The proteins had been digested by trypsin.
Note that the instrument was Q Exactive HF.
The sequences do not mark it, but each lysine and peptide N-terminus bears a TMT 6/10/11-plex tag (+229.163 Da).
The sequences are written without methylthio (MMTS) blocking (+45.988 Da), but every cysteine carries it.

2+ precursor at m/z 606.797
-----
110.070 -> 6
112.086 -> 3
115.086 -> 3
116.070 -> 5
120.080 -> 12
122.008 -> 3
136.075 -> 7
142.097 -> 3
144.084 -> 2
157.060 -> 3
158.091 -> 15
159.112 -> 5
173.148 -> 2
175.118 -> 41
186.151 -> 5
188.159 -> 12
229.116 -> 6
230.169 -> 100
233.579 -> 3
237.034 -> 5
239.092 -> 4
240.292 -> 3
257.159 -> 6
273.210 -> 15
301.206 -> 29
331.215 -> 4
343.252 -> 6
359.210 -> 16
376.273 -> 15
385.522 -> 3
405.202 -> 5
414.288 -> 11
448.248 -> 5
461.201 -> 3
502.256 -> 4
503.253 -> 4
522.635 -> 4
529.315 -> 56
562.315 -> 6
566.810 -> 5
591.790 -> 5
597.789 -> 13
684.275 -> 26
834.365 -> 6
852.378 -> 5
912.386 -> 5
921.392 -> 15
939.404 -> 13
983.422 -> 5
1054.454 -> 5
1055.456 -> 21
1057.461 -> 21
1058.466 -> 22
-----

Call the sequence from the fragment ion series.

With m/z 606.797 and charge 2+, the precursor has a neutral mass of 1211.579 Da.

y ladder from the C-terminus, baseline water + proton = 19.018:
y1 175.118: +156.100 = R
y(n) 448.248: +273.130 = a gap, perhaps S + W
y(n) 684.275: +236.027 = a gap, perhaps C(+45.99) + S
y(n) 912.386: +228.111 = a gap, perhaps D + L/I, or E + V, or M + P
Difference between MH+ and the last y ion: 300.20 = A with the terminal +229.16

Series: b; read from: N-terminus; start: a proton (1.007):
b1 301.206: +300.199 = A with the terminal +229.16
b2 414.288: +113.082 = L/I
b3 529.315: +115.027 = D
b(n) 852.378: +323.063 = a gap that this step does not resolve
b(n) 939.404: +87.026 = S
Mass difference, last b ion to MH+ minus H2O: 255.17 = a gap, perhaps R + V

Between the cleavages of b 852.378 and y 448.248, by the precursor mass: 87.03 = S
Between the cleavages of b 939.404 and y 175.118, by the precursor mass: 99.07 = V

That gives ALD<236.027>SSVR; these steps do not settle the rest. Read L as L or I.

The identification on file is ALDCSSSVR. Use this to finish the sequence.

C[Methylthio]S weighs 236.029, for the gap of 236.027.
Total: 1211.584 Da calculated, 1211.579 Da from the precursor.

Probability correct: 99%
Interpreted peaks: 175.118 y1; 448.248 y4; 684.275 y6; 912.386 y8; 301.206 b1; 414.288 b2; 529.315 b3; 852.378 b6; 939.404 b7; 158.091 y1-NH3; 257.159 y2-NH3; 834.365 b6-H2O; 921.392 b7-H2O; 273.210 a1; 597.789 parent-H2O(2+); 229.116 int. LD; 237.034 int. CS; 112.086 immonium R-NH3; 230.169 intact tag